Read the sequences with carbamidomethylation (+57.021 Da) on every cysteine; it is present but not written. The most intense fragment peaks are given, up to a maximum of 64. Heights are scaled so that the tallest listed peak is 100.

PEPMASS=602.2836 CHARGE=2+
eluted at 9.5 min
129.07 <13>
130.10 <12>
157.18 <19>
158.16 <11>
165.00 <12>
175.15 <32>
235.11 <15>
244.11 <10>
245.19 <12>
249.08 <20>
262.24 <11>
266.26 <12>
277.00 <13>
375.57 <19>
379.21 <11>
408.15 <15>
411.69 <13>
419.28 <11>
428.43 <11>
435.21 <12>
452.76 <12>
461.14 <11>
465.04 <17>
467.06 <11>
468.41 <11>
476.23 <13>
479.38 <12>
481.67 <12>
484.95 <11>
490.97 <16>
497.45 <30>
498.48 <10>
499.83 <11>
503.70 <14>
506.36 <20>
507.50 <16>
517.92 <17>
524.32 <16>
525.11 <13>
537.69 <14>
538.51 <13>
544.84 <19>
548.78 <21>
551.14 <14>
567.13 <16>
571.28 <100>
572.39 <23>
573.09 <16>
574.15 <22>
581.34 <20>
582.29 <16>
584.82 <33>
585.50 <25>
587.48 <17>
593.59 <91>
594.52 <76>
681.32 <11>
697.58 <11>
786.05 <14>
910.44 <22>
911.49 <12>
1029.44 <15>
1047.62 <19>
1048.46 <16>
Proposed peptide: RHNSWSSSSR (very high, 99%)
Mods: none
Molecular formula: C48H74N20O17
Calculated monoisotopic mass: 1202.5541 Da
Error: -1.2 ppm
Explained intensity: 26%
Bonds covered: 6 of 9
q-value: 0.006
Source protein: Enhancer of mRNA-decapping protein 3 (EDC3, Q96F86)
Protein positions: 158-167
Observed mass: 1202.553 Da
Peak assignments: y1 +R = 175.15; y2 +S = 262.24; y8 = 910.44; y9 +H = 1047.62; y9++ = 524.32; b3 +RHN = 408.15; b5 +SW = 681.32; b9 = 1029.44; y1-H2O = 157.18; y2-NH3 = 245.19; a1 = 129.07; a2 = 266.26; prec-H2O++ = 593.59; y8 13C = 911.49; y9 13C = 1048.46

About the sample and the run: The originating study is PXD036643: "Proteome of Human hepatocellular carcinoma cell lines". The sample was obtained from Homo sapiens. Sample details: run type: fraction series; strain: HCCLM3; material: cultured cells; health: hepatocellular carcinoma; medium: DMEM with 10% fetal bovine serum; extract: whole-cell lysate tryptic peptides, high-pH reversed-phase fractionated; fraction: 4. Peptides were produced with trypsin as the protease. The spectra come from Q Exactive HF, and fragmentation was by HCD. The fragment scans are low resolution (about ±0.5 m/z).